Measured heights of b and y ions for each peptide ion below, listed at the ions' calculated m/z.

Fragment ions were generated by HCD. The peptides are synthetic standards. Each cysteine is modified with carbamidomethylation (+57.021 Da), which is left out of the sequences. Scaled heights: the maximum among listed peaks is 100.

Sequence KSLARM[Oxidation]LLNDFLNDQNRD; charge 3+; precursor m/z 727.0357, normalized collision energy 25
134.045	10	y1
381.162	7	y6++
404.189	10	y3
408.742	7	b7++
437.704	7	y7++
465.284	32	b8++
511.239	5	y8++
522.305	22	b9++
532.247	27	y4
579.819	73	b10++
625.773	5	y10++
647.274	27	y5
653.353	76	b11++
703.392	7	b6
709.895	71	b12++
761.317	100	y6
766.916	20	b13++
824.430	27	b14++
874.401	56	y7
925.944	7	y15++
929.560	7	b8
982.486	17	y16++
1021.470	22	y8
1026.002	63	y17++
1136.497	7	y9
1250.540	10	y10

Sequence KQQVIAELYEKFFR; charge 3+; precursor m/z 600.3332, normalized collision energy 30
175.119	15	y1
257.161	20	b2
363.700	10	y5++
445.232	55	y6++
469.256	50	y3
484.288	30	b4
501.774	50	y7++
566.295	15	y8++
597.351	85	y4
601.814	35	y9++
658.356	45	y10++
668.409	30	b6
707.890	45	y11++
726.393	85	y5
771.919	65	y12++
797.452	85	b7
835.949	35	y13++
889.457	100	y6
910.536	40	b8
1002.541	30	y7
1131.583	20	y8
1202.620	35	y9
1315.704	15	y10

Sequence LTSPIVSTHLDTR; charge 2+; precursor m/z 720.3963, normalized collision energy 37
175.119	8	y1
215.139	5	b2
276.167	100	y2
371.696	2	y6++
391.194	6	y3
399.224	4	b4
415.212	4	y7++
464.746	7	y8++
504.278	7	y4
521.288	2	y9++
569.814	8	y10++
613.330	3	y11++
641.337	15	y5
742.384	15	y6
829.416	59	y7
928.485	52	y8
1041.569	15	y9
1138.621	21	y10
1225.654	10	y11
1326.701	2	y12

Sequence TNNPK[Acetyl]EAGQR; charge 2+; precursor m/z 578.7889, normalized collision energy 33
175.119	7	y1
216.098	53	b2
303.178	2	y2
330.141	15	b3
360.199	15	y3
365.696	2	y6++
414.222	78	y7++
427.194	1	b4
431.236	26	y4
471.244	18	y8++
560.279	29	y5
726.342	2	b6
730.384	15	y6
827.437	100	y7
941.480	27	y8

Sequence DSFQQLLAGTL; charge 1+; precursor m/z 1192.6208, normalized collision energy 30
203.066	8	b2
350.135	11	b3
478.193	48	b4
606.252	79	b5
719.336	100	b6
832.420	28	b7
903.457	15	b8

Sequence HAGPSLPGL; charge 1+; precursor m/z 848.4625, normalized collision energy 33
209.103	47	b2
266.125	13	b3
286.176	100	y3
399.260	7	y4
450.210	16	b5
563.294	79	b6
583.345	7	y6
640.366	10	y7
660.346	2	b7
711.404	2	y8
717.368	4	b8